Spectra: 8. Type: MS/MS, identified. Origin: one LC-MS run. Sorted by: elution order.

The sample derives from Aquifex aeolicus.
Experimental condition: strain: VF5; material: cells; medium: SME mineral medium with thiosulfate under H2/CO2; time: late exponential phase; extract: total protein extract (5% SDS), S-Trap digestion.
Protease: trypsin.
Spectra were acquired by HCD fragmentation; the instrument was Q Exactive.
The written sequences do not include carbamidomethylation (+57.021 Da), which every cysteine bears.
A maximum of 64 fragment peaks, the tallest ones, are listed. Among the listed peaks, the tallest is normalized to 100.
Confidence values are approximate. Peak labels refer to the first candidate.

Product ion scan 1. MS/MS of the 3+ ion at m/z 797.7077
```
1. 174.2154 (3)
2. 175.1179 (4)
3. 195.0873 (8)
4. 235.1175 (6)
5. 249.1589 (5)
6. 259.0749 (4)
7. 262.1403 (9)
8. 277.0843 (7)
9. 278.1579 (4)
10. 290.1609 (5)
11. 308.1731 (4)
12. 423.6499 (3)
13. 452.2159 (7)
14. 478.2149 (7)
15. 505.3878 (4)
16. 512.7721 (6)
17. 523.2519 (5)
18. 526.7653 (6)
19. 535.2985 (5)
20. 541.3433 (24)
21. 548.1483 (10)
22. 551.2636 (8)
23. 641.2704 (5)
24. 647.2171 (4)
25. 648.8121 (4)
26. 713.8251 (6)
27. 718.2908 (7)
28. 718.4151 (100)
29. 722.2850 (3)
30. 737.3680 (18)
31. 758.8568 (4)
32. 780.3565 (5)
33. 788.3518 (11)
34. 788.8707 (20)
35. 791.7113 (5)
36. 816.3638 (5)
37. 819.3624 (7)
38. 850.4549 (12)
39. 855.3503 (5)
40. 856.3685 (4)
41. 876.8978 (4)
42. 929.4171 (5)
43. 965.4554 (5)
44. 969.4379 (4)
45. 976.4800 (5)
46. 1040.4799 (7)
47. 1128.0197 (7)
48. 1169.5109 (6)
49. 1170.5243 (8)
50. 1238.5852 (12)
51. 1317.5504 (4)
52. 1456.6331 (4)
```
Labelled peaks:
262.1403 → y2 +DK
478.2149 → y4 +TD
641.2704 → y5 +Y
965.4554 → y8 +PNI
195.0873 → b2 +HG
308.1731 → b3 +L
535.2985 → b5 +LN
526.7653 → b10²⁺
713.8251 → b14²⁺
819.3624 → b16²⁺ +PN
290.1609 → b3-H2O
791.7113 → precursor-H2O³⁺
Rank 1: HGLLNPEGPHAGDMPNIYTDDK (confidence 0.90)

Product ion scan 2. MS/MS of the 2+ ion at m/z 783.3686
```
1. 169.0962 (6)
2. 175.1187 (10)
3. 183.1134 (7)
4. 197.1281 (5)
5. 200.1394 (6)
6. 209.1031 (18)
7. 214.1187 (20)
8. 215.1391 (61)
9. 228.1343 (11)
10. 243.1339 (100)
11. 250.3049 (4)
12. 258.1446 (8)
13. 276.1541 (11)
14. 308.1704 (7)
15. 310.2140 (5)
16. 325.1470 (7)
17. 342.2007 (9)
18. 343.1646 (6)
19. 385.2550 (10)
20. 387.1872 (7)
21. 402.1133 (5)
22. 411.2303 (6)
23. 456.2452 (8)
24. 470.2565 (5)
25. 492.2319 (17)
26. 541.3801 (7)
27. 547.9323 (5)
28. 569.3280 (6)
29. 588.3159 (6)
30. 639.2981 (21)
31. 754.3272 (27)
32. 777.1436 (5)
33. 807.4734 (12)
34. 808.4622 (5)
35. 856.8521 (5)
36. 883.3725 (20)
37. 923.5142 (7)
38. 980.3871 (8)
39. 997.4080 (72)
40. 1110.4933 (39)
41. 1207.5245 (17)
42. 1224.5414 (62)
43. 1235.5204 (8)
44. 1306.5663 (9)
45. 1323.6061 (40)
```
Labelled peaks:
276.1541 → y2 +EK
492.2319 → y4 +SE
639.2981 → y5 +F
754.3272 → y6 +D
883.3725 → y7 +E
997.4080 → y8 +N
1110.4933 → y9 +L
1224.5414 → y10 +N
1323.6061 → y11 +V
243.1339 → b2 +LE
342.2007 → b3 +V
456.2452 → b4 +N
569.3280 → b5 +L
258.1446 → y2-H2O
387.1872 → y3-H2O
980.3871 → y8-NH3
1207.5245 → y10-NH3
1306.5663 → y11-NH3
215.1391 → a2
200.1394 → internal NL-CO
214.1187 → internal VN
228.1343 → internal NL
Rank 1: LEVNLNEDFSEEK (confidence 0.99)

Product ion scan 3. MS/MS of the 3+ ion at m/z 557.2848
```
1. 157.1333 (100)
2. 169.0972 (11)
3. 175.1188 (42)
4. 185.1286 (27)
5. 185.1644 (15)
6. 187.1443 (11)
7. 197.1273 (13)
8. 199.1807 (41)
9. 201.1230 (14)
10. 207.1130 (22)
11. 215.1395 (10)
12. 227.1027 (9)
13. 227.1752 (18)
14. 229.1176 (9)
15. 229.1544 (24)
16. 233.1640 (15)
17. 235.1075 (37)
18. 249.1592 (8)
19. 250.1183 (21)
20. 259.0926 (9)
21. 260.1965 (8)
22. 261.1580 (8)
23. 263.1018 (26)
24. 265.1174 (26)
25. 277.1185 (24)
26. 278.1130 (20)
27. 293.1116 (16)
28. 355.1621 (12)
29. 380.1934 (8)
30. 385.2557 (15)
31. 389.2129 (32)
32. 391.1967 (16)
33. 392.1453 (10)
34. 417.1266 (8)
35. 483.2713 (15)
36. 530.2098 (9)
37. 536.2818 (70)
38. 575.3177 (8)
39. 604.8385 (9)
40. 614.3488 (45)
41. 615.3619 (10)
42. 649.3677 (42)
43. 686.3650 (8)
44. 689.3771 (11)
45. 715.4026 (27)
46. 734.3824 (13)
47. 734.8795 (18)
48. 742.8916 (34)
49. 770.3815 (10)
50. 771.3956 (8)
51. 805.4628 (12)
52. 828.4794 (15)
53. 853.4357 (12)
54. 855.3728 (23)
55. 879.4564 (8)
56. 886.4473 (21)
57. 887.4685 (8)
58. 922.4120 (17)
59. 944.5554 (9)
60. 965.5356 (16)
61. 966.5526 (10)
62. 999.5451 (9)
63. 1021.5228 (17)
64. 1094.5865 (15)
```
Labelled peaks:
175.1188 → y1 +R
389.2129 → y3 +VD
536.2818 → y4 +F
649.3677 → y5 +I
805.4628 → y7 +GV
1021.5228 → y9 +DT
575.3177 → y10²⁺ +K
689.3771 → y12²⁺ +LD
293.1116 → b2 +YE
922.4120 → b8
265.1174 → a2
Rank 1: YELDKDTGVIFVDR (confidence 0.99)

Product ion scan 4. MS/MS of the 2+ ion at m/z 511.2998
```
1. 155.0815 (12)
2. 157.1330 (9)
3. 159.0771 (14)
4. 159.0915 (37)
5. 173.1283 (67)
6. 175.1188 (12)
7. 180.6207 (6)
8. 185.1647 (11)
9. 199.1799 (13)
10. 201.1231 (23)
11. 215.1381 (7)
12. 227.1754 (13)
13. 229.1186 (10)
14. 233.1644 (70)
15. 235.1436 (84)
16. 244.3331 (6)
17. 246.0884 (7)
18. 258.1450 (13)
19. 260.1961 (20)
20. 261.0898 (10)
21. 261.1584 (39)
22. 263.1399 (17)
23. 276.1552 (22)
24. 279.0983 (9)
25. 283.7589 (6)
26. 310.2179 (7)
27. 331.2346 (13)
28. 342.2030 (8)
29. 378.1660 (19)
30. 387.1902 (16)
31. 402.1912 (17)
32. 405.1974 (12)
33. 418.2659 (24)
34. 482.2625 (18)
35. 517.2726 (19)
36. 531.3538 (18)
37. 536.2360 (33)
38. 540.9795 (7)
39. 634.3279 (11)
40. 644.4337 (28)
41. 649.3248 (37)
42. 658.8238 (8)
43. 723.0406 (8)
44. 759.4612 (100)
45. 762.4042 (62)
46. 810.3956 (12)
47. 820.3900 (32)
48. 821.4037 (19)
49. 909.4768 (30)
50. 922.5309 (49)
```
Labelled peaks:
260.1961 → y2 +LK
331.2346 → y3 +A
418.2659 → y4 +S
531.3538 → y5 +I
644.4337 → y6 +I
759.4612 → y7 +D
922.5309 → y8 +Y
263.1399 → b2 +VY
378.1660 → b3 +D
762.4042 → b7
201.1231 → y4-NH3²⁺
235.1436 → a2
342.2030 → internal DII
Rank 1: VYDIISALK (confidence 0.99)

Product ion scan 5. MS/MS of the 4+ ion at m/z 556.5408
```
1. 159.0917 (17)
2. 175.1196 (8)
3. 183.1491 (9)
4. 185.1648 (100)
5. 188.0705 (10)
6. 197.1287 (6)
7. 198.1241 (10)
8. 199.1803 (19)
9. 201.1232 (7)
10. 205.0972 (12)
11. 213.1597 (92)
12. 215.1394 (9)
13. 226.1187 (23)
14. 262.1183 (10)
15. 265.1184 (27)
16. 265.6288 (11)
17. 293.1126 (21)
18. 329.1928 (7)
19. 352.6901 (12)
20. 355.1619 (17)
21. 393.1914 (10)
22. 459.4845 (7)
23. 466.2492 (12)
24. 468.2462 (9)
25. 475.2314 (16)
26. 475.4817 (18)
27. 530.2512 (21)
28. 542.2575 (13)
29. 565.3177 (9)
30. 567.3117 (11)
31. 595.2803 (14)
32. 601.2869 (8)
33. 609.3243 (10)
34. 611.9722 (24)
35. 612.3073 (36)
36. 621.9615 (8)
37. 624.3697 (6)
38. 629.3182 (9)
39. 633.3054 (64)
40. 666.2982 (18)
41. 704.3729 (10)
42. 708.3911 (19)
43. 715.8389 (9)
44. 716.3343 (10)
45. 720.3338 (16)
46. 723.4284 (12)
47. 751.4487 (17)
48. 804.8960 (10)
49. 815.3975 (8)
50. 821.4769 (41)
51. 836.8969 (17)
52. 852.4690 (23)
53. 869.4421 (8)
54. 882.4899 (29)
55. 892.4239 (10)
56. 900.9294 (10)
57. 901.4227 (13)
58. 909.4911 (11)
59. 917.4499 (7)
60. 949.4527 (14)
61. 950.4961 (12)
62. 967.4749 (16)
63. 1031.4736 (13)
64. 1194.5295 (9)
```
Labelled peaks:
175.1196 → y1 +R
393.1914 → y3 +AM[+15.9949]
530.2512 → y4 +H
265.6288 → y4²⁺
629.3182 → y5 +V
815.3975 → y6 +W
1031.4736 → y8 +SE
1194.5295 → y9 +Y
666.2982 → y10²⁺ +H
715.8389 → y11²⁺ +V
836.8969 → y13²⁺ +EI
900.9294 → y14²⁺ +Q
949.4527 → y15²⁺ +P
633.3054 → y15³⁺
475.2314 → y15⁴⁺
213.1597 → b2 +IV
329.1928 → y3-CH4SO
466.2492 → y4-CH4SO
565.3177 → y5-CH4SO
804.8960 → y13-CH4SO²⁺
892.4239 → y14-NH3²⁺
917.4499 → y15-CH4SO²⁺
185.1648 → a2
198.1241 → internal PQ-CO
226.1187 → internal PQ
355.1619 → internal PQE
468.2462 → internal IPQE
567.3117 → internal PQEIV
704.3729 → internal PQEIVH
159.0917 → immonium W
475.4817 → y15⁴⁺+i
716.3343 → y11²⁺+i
Rank 1: IVIPQEIVHYSEWVHAM[+15.9949]R (confidence 0.99)
Looks chimeric with: YELVDSLFK (2+, m/z 557.30): b2 293.1126, y5 609.3243, y6 708.3911, y7 821.4769, b8 967.4749

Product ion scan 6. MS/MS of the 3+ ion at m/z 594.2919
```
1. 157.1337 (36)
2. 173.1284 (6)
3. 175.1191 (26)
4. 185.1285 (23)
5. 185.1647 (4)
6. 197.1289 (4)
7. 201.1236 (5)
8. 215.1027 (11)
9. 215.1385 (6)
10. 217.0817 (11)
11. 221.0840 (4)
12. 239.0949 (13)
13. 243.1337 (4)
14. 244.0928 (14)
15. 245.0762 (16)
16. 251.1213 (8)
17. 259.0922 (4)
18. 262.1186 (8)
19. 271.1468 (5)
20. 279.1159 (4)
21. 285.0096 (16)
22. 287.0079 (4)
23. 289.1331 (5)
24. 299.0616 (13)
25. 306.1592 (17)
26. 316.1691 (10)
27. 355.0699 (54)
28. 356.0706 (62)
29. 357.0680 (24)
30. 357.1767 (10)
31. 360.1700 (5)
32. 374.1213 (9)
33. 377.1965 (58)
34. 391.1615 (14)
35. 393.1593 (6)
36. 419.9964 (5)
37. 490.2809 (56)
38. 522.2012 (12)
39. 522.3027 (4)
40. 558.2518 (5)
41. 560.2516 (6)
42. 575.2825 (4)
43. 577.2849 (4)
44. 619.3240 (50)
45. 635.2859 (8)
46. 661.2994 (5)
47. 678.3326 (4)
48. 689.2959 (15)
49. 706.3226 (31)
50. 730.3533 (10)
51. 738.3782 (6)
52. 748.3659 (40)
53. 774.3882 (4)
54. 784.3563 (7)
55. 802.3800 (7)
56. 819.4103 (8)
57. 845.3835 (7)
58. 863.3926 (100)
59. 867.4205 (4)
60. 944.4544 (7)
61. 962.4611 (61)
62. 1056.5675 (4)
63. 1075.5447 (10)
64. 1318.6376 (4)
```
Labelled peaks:
175.1191 → y1 +R
306.1592 → y2 +M
377.1965 → y3 +A
490.2809 → y4 +I
619.3240 → y5 +E
748.3659 → y6 +E
863.3926 → y7 +D
962.4611 → y8 +V
1075.5447 → y9 +I
1318.6376 → y11 +NE
185.1285 → b2 +AL
316.1691 → b3 +M
577.2849 → b5 +FN
706.3226 → b6 +E
819.4103 → b7 +I
289.1331 → y2-NH3
360.1700 → y3-NH3
730.3533 → y6-H2O
845.3835 → y7-H2O
944.4544 → y8-H2O
560.2516 → b5-NH3
689.2959 → b6-NH3
802.3800 → b7-NH3
157.1337 → a2
678.3326 → a6
215.1027 → internal VD
215.1385 → internal EI-CO
217.0817 → internal DE-CO
243.1337 → internal EI
244.0928 → internal NE
245.0762 → internal DE
251.1213 → internal MF-CO
259.0922 → internal EE
262.1186 → internal FN
279.1159 → internal MF
357.1767 → internal NEI
374.1213 → internal DEE
391.1615 → internal FNE
393.1593 → internal MFN
522.2012 → internal MFNE
Rank 1: ALMFNEIVDEEIAMR (confidence 0.99)

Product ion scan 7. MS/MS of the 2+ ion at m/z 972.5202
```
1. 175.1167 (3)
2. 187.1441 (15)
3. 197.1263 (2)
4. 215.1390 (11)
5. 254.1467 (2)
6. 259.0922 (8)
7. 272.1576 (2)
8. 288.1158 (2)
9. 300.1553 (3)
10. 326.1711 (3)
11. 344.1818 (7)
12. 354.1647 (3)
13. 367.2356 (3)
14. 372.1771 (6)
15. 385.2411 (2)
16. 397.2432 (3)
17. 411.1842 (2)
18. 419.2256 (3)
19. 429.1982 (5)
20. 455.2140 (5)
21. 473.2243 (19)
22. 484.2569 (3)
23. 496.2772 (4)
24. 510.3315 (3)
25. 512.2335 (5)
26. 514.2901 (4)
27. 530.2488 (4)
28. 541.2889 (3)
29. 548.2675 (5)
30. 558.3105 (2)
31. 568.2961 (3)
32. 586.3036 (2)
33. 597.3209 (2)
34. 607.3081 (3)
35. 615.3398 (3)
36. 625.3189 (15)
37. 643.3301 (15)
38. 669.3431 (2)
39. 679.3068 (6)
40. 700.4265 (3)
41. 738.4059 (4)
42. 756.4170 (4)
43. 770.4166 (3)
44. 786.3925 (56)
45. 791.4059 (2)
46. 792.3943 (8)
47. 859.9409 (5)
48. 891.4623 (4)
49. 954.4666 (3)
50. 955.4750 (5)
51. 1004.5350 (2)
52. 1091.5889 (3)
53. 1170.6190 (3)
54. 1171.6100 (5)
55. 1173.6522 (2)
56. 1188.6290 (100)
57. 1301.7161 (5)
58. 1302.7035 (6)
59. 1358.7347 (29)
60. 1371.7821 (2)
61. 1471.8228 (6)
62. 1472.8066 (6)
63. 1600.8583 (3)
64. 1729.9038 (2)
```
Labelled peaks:
419.2256 → y4
548.2675 → y5 +E
679.3068 → y6 +M
792.3943 → y7 +L
891.4623 → y8 +V
1004.5350 → y9 +L
1091.5889 → y10 +S
1188.6290 → y11 +P
1301.7161 → y12 +I
1358.7347 → y13 +G
1471.8228 → y14 +I
1600.8583 → y15 +E
1729.9038 → y16 +E
215.1390 → b2 +TI
344.1818 → b3 +E
473.2243 → b4 +E
586.3036 → b5 +I
643.3301 → b6 +G
756.4170 → b7 +I
1170.6190 → y11-H2O
1171.6100 → y11-NH3
197.1263 → b2-H2O
326.1711 → b3-H2O
455.2140 → b4-H2O
568.2961 → b5-H2O
625.3189 → b6-H2O
738.4059 → b7-H2O
187.1441 → a2
558.3105 → a5
259.0922 → internal EE
300.1553 → internal EIG
354.1647 → internal IEE-H2O
372.1771 → internal IEE
397.2432 → internal PSLV
429.1982 → internal EEIG
510.3315 → internal PSLVL
Rank 1: TIEEIGIPSLVLMENASK (confidence 0.99)

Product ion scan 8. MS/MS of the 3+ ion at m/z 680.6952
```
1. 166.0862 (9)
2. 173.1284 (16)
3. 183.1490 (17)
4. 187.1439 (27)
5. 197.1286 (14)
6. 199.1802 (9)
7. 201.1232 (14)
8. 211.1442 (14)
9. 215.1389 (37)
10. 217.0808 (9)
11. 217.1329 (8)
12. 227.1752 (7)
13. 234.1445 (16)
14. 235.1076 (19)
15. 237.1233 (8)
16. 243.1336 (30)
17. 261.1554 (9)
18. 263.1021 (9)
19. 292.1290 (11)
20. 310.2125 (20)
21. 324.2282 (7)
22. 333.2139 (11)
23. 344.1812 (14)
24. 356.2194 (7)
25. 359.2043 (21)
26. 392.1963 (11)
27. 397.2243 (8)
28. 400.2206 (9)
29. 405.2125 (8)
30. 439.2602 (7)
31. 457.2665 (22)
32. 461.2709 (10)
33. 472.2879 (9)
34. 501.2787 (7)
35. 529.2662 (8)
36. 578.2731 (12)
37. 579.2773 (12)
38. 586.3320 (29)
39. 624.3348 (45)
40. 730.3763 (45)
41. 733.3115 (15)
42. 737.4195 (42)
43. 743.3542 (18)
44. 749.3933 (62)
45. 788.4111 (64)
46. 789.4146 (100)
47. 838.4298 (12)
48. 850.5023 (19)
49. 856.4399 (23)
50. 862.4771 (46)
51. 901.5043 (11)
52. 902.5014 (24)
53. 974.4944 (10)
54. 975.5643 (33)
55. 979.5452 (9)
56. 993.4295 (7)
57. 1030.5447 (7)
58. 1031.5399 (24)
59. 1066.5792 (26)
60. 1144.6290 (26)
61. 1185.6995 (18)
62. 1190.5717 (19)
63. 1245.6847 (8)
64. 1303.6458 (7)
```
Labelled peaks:
234.1445 → y2 +SK
333.2139 → y3 +V
461.2709 → y4 +Q
624.3348 → y5 +Y
737.4195 → y6 +L
850.5023 → y7 +L
979.5452 → y8 +E
1066.5792 → y9 +S
263.1021 → b2 +DF
730.3763 → b6
974.4944 → b8 +PF
1190.5717 → b10 +SE
1303.6458 → b11 +L
405.2125 → b7-H2O²⁺
235.1076 → a2
356.2194 → internal ELL
Rank 1: DFEKPIPFSELLYQVSK (confidence 0.99)
Looks chimeric with: TVAQEVDIPIIIYNIPSR (3+, m/z 681.05): b2 201.1232, y3 359.2043, b4 400.2206, y4 472.2879, y5 586.3320, b7 743.3542, y6 749.3933, b8 856.4399, y7 862.4771, y8 975.5643, y10 1185.6995